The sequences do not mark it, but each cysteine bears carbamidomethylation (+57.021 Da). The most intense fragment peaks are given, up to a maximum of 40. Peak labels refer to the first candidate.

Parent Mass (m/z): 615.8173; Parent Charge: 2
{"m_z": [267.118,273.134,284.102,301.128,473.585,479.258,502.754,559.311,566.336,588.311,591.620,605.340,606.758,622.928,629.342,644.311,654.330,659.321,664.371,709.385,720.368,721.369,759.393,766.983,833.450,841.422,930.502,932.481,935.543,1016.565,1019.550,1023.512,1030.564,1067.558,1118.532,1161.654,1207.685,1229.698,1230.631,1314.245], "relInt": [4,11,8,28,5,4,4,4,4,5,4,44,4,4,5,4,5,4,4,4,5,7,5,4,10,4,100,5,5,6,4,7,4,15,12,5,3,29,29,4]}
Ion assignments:
m/z 605.340: y5
m/z 720.368: y6 +D
m/z 833.450: y7 +L
m/z 930.502: y8 +P
m/z 1067.558: y9 +H
m/z 301.128: b2 +YH
m/z 588.311: y5-NH3
m/z 273.134: a2
m/z 1230.631: prec
Proposed peptide: YHPLDPVAYR
Match confidence: 99%
PTMs: none; Intensity explained: 59%; Bond coverage: 5 of 9; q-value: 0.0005; Species: Mus musculus; Neutral mass: 1229.620 Da; Termini: one end was not made by the enzyme

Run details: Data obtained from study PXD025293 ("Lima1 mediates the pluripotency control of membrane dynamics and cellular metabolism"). In terms of species, the sample is from Mus musculus. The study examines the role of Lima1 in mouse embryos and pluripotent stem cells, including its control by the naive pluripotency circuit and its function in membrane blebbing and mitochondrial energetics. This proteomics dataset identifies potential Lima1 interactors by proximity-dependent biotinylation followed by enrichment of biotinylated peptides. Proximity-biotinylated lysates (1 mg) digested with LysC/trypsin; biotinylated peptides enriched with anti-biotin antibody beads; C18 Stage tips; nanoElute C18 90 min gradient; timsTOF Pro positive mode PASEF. Protein digestion was performed with trypsin. Mass spectrometer used: timsTOF Pro. These are deconvoluted peaks, so an ion of higher charge, the precursor included, can appear at its 1+ m/z.